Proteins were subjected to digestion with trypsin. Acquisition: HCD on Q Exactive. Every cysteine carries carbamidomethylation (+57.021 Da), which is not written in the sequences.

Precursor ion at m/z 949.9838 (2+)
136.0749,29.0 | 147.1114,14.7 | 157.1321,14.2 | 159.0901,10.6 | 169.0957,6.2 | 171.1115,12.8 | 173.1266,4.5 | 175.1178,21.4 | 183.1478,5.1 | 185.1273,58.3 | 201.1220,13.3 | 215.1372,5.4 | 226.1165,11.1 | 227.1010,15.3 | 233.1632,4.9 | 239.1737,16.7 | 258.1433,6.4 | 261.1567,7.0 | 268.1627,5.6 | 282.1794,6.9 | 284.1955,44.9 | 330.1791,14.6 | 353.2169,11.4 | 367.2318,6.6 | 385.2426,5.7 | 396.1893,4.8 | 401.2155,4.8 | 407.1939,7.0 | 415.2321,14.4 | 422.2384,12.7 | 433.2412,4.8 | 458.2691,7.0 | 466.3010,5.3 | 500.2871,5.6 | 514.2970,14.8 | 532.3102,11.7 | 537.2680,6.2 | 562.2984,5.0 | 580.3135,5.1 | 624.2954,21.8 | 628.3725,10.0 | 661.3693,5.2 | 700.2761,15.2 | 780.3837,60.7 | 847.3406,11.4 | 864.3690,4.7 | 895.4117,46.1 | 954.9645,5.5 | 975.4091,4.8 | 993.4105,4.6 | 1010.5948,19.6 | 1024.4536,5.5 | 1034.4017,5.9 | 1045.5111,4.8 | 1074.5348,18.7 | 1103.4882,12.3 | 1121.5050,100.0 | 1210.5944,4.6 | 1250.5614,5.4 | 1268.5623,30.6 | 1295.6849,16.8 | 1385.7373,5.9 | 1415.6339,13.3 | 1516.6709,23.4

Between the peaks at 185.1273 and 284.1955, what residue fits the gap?
The step is 99.0682; valine (V) has residue mass 99.0684 and matches it.

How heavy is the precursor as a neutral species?
From (m/z − 1.00728) × 2 we get 1897.953 Da.

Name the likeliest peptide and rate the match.
1) IAVVTFFPEN(+0.98)GVSDFQK: 0.99

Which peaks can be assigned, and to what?
147.1114 is y1, 157.1321 is a2, 171.1115 is int. AV, 173.1266 is int. VT-CO, 185.1273 is b2, 201.1220 is int. VT, 227.1010 is int. PE, 258.1433 is y2-NH3, 284.1955 is b3, 396.1893 is int. TFF, 422.2384 is y3, 466.3010 is b5-H2O, 537.2680 is y4, 624.2954 is y5, 780.3837 is y7, 895.4117 is y8, 1024.4536 is y9, 1103.4882 is y10-H2O, 1121.5050 is y10, 1250.5614 is y11-H2O, 1268.5623 is y11, 1415.6339 is y12

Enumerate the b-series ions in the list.
b2 and b3.

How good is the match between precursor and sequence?
The m/z should be 949.9804 in theory, so the error is +3.6 ppm.

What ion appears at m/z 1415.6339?
m/z: 1415.6339 | Ion: y12 | Description: the last 12 residues (FFPENGVSDFQK), charge 1+